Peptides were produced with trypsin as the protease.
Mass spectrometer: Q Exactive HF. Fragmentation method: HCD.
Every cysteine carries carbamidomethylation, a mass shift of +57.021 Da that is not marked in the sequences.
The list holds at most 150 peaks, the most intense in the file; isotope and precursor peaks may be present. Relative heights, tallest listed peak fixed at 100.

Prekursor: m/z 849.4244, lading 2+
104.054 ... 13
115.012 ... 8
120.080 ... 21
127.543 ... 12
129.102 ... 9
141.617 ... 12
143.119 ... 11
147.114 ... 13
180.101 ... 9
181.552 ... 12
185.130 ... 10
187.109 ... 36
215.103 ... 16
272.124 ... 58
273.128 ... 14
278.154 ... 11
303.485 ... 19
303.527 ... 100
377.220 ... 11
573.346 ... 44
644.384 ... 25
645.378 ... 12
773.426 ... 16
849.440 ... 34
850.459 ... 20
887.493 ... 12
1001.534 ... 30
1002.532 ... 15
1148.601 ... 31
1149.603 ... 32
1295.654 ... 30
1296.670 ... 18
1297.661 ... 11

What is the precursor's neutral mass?
The value is 1696.834 Da, the product of (m/z − 1.00728) and 2.

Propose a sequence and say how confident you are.
DVGMFFDLEAPVVMK
Match probability: 99%

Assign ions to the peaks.
y1: 147.114
y2: 278.154
y3: 377.220
y5: 573.346
y6: 644.384
y7: 773.426
y9: 1001.534
y10: 1148.601
y11: 1295.654
b2: 215.103
b3: 272.124
y1-H2O: 129.102
a2: 187.109
imm. M: 104.054
imm. F: 120.080
b3 M+1: 273.128
y9 M+1: 1002.532
y10 M+1: 1149.603

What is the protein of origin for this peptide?
Gfo/Idh/MocA family oxidoreductase (KB449_19400, A0ABT6TK90, Cohnella hashimotonis), residues 17 to 31.